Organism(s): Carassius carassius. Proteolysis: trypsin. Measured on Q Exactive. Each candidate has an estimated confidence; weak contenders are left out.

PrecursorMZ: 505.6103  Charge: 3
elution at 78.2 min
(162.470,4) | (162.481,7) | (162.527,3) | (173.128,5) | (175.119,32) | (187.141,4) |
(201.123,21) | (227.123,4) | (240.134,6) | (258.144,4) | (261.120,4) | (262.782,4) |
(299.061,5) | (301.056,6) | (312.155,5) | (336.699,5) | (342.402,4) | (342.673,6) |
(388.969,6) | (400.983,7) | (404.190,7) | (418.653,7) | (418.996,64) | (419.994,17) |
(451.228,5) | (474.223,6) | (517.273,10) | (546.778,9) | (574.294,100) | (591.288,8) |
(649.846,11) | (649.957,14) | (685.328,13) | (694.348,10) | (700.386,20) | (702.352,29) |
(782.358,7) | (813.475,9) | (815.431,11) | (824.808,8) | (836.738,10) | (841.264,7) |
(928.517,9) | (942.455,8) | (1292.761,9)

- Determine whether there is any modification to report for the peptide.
  No reportable modification.

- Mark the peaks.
  y1 +R = 175.119 | y3 +ND = 404.190 | y4 +L = 517.273 | y5 +G = 574.294 | y6 +Q = 702.352 | y7 +L = 815.431 | y8 +L = 928.517 | b2 +IS = 201.123 | b6 = 700.386 | b7 +L = 813.475 | y6-NH3 = 685.328 | y6-H2O++ = 342.673 | b3-H2O = 312.155 | a2 = 173.128 | internal EK-H2O = 240.134 | internal EK = 258.144

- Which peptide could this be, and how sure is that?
  ISEKELLQGLNDR - confident, 99%